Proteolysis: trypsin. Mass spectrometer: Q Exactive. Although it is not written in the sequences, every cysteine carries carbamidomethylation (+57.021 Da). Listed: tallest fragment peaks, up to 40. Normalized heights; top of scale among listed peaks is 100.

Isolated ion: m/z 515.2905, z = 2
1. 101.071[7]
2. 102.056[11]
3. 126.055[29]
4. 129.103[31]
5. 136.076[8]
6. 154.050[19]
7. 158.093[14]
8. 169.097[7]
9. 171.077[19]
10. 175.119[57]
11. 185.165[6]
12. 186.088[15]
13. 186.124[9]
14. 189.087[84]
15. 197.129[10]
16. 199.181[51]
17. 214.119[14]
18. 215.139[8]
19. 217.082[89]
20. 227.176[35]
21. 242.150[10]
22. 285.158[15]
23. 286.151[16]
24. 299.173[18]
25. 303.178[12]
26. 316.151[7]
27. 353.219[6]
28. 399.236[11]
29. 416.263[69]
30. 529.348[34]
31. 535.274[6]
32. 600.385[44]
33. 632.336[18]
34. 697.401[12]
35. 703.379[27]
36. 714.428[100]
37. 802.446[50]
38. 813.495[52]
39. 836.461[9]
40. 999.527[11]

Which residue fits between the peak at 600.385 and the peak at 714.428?
The distance between the peaks is 114.043, which fits the residue mass of asparagine (N), 114.043.

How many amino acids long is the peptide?
Peptide length = 9 residues.

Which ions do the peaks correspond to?
175.12: y1+ +R | 303.18: y2+ +Q | 416.26: y3+ +L | 529.35: y4+ +I | 600.39: y5+ +A | 714.43: y6+ +N | 813.50: y7+ +V | 217.08: b2+ +SE | 316.15: b3+ +V | 158.09: y1-NH3+ | 286.15: y2-NH3+ | 399.24: y3-NH3+ | 697.40: y6-NH3+ | 189.09: a2+ | 186.09: internal-NA | 186.12: internal-VN-CO | 199.18: internal-IL-CO | 214.12: internal-VN | 227.18: internal-IL | 242.15: internal-LQ | 285.16: internal-VNA | 299.17: internal-NAI | 101.07: Q immonium | 102.06: E immonium

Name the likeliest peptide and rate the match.
SEVNAILQR, 99%

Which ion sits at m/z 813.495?
m/z 813.495 = y7+; the last 7 residues (VNAILQR), charge 1+.

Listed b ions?
b2 and b3.